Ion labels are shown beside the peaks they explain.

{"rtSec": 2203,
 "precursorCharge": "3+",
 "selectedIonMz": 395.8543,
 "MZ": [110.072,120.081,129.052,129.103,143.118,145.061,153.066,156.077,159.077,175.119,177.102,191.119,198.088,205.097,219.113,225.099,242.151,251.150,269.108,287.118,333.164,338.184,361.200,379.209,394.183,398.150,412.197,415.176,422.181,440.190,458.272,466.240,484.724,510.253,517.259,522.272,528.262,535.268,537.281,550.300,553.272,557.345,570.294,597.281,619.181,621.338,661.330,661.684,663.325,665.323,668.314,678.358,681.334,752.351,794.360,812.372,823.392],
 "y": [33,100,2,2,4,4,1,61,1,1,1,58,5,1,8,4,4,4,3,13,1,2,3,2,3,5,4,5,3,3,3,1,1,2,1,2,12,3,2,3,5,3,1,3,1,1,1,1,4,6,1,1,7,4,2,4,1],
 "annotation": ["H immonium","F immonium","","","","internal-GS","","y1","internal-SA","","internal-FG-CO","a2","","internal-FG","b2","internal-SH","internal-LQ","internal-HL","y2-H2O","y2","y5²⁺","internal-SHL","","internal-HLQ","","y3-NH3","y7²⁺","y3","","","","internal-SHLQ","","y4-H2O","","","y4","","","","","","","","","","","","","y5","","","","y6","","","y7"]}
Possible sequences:
1) AFGSASHLQMH (99%)
Mods: none
Molecular formula: C51H76N16O15S
Error: +1.2 ppm
Share of listed intensity explained: 81%
Bond coverage: 8 of 10
Source protein: Zinc finger protein 433 (ZNF433, Q8N7K0)
Taxon: Homo sapiens
Measured neutral mass: 1184.541 Da

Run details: The material is from Homo sapiens. Fragmentation technique: HCD.